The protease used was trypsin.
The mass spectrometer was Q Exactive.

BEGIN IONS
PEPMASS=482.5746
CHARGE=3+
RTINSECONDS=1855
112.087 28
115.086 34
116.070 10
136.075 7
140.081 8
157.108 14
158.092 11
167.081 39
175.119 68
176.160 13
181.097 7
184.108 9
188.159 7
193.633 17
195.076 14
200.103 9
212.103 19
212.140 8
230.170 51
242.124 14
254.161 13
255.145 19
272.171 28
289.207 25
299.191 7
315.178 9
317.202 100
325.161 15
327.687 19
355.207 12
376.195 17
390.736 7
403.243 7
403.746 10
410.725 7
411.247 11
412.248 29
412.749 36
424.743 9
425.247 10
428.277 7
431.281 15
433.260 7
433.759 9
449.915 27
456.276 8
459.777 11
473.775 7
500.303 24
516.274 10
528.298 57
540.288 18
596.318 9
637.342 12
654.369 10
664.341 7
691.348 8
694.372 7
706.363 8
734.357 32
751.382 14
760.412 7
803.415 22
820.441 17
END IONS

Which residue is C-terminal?
Arginine, symbol R.

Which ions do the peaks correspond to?
m/z 317.202: b(1)
m/z 175.119: y(1)
m/z 528.298: b(3)
m/z 230.170: whole tag
m/z 112.087: imm. R-NH3
m/z 272.171: y(2)
m/z 449.915: parent-H3PO4+++
m/z 289.207: a(1)
m/z 500.303: a(3)
m/z 255.145: y(2)-NH3
m/z 212.103: internal-PN
m/z 327.687: y(5)++
m/z 540.288: y(4)-NH3
m/z 820.441: y(7)-H3PO4
m/z 157.108: y(1)-H2O
m/z 254.161: y(2)-H2O
m/z 637.342: y(5)-NH3
m/z 411.247: y(3)-NH3
m/z 158.092: y(1)-NH3
m/z 654.369: y(5)
m/z 516.274: y(9)-H3PO4++
m/z 184.108: internal-PN-CO
m/z 410.725: y(7)-H3PO4++
m/z 694.372: b(5)-H3PO4
m/z 428.277: y(3)

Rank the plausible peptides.
#1 [TMT6plex]-SPNPS[Phospho]PERPR (secure)

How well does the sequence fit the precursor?
The calculated value is m/z 482.5748, and the resulting error is -0.5 ppm.

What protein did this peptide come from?
Centrosomal protein of 89 kDa (CEP89, Q96ST8), residues 40 to 49.

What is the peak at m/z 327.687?
Assignment for m/z 327.687: y(5)++, i.e. the last 5 residues (PERPR), charge 2+.

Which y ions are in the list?
y1, y2, y3 and y5.